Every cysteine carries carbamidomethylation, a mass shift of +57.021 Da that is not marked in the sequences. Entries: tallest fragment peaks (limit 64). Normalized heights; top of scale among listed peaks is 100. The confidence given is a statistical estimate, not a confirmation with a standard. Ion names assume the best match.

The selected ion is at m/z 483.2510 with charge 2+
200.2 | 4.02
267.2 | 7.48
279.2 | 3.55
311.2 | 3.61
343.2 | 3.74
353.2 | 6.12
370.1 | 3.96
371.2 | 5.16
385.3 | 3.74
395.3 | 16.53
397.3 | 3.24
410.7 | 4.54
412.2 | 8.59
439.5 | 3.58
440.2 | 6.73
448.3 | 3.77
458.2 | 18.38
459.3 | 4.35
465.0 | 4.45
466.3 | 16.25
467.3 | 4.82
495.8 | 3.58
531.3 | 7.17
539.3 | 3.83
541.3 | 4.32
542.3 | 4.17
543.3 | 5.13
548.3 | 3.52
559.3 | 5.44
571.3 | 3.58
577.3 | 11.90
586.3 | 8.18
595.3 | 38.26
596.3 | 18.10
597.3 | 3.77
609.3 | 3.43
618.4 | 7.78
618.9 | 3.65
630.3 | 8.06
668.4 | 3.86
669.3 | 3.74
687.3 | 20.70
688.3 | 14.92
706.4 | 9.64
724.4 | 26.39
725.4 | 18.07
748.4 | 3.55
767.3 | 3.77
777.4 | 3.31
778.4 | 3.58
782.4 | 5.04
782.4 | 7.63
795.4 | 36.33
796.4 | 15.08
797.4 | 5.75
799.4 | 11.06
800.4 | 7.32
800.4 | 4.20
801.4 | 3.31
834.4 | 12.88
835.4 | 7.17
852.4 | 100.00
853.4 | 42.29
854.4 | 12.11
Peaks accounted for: 267.2 y2 +TF, 395.3 y3 +K, 466.3 y4 +A, 595.3 y5 +E, 724.4 y6 +E, 795.4 y7 +A, 852.4 y8 +G, 371.2 b4, 571.3 b6 +EA, 800.4 b8 +KT, 448.3 y4-H2O, 577.3 y5-H2O, 706.4 y6-H2O, 777.4 y7-H2O, 778.4 y7-NH3, 834.4 y8-H2O, 353.2 b4-H2O, 782.4 b8-H2O, 343.2 a4, 543.3 a6, 467.3 y4 isotope, 596.3 y5 isotope, 796.4 y7 isotope, 853.4 y8 isotope
Likeliest peptide: LGAEEAKTF (confident, 99%)
Molecular formula: C43H68N10O15
Calculated monoisotopic mass: 964.4866 Da
Precursor mass error: +0.9 ppm
Share of listed intensity explained: 61%
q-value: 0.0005
From protein: Calumenin (CALU, O43852)
Location: 53-61
Species: Homo sapiens
Observed mass: 964.487 Da

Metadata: Source species: Homo sapiens. Conditions of this sample: material: neural retina; clinical group: healthy (no visual impairment). Protein digestion was performed with chymotrypsin. Which instrument? timsTOF Pro 2. Fragment masses are of low resolution, good to about 0.5 m/z.